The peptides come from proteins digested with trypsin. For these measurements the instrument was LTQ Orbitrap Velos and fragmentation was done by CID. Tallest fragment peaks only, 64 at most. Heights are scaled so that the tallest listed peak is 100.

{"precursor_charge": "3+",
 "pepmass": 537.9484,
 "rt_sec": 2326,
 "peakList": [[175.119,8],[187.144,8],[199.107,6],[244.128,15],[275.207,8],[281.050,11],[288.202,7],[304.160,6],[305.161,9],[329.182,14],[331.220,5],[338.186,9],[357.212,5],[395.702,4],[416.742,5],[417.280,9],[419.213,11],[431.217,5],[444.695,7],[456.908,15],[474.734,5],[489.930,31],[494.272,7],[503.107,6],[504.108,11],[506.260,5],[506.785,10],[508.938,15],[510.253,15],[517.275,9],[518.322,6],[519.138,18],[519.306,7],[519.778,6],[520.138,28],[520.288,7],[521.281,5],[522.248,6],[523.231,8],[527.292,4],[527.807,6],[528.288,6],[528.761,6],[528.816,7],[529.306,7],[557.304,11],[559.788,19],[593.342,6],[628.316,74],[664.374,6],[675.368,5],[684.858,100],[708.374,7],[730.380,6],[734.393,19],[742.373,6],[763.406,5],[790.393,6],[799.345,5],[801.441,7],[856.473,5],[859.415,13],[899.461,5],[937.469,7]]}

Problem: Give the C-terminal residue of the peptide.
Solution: Lysine, i.e. K.

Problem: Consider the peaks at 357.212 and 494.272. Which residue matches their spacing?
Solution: The gap equals 137.060 and corresponds to histidine (H), which has a residue mass of 137.059.

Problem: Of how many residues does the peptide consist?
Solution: Residue count: 16.

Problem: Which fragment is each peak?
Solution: 275.207 -> y2 +KK; 417.280 -> y4 +AA; 675.368 -> y6 +EE; 338.186 -> y6++; 790.393 -> y7 +D; 395.702 -> y7++; 431.217 -> y8++ +A; 474.734 -> y9++ +S; 510.253 -> y10++ +A; 559.788 -> y11++ +V; 628.316 -> y12++ +H; 684.858 -> y13++ +I; 456.908 -> y13+++; 734.393 -> y14++ +V; 489.930 -> y14+++; 508.938 -> y15+++ +G; 244.128 -> b3 +SGV; 357.212 -> b4 +I; 494.272 -> b5 +H; 593.342 -> b6 +V; 664.374 -> b7 +A; 937.469 -> b10 +SAD; 329.182 -> y6-H2O++

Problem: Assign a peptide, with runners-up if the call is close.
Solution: SGVIHVASADEEAAKK
Posterior probability: 99%